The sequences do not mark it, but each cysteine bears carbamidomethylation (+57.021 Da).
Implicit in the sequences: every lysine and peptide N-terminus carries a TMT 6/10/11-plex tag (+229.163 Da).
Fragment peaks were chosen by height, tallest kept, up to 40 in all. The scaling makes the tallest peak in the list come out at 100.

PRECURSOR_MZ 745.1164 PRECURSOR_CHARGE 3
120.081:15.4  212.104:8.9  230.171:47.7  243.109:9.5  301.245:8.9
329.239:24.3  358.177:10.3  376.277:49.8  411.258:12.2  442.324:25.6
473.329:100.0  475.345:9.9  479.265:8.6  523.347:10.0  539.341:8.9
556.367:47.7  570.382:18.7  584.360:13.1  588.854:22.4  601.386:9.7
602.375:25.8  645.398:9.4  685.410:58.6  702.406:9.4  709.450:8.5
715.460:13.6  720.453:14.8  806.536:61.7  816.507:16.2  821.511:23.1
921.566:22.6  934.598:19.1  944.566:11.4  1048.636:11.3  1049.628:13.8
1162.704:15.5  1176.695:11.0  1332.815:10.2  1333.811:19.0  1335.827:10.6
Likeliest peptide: LVNPPALNQLQTLEPK, confident, 98%
Modifications: only the fixed ones
Elemental formula: C96[13C]8H175N23[15N]2O28
Mass error: +1.2 ppm
Share of listed intensity explained: 52%
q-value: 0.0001
Protein: Acyl-coenzyme A thioesterase 8 (Acot8, Q8VHK0)
Location: 190-205
Taxon: Rattus norvegicus
Neutral mass: 2232.327 Da
Order not fixed by the main ion series: L1-V2, P4-A6
Fragment assignments: 376.277 y1, 473.329 y2, 602.375 y3, 715.460 y4, 816.507 y5, 944.566 y6, 442.324 b2, 556.367 b3, 821.511 b6, 934.598 b7, 1048.636 b8, 1176.695 b9, 584.360 y3-18, 539.341 b3-17, 212.104 NP internal, 243.109 NQ internal, 230.171 whole tag

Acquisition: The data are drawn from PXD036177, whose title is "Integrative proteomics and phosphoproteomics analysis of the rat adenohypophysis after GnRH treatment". Biological source: Rattus norvegicus. Conditions of this sample: material: adenohypophysis; multiplexed conditions: negative control and GnRH (gonadorelin) treated. The digest was prepared with trypsin. How were the spectra acquired? On Q Exactive HF, using HCD.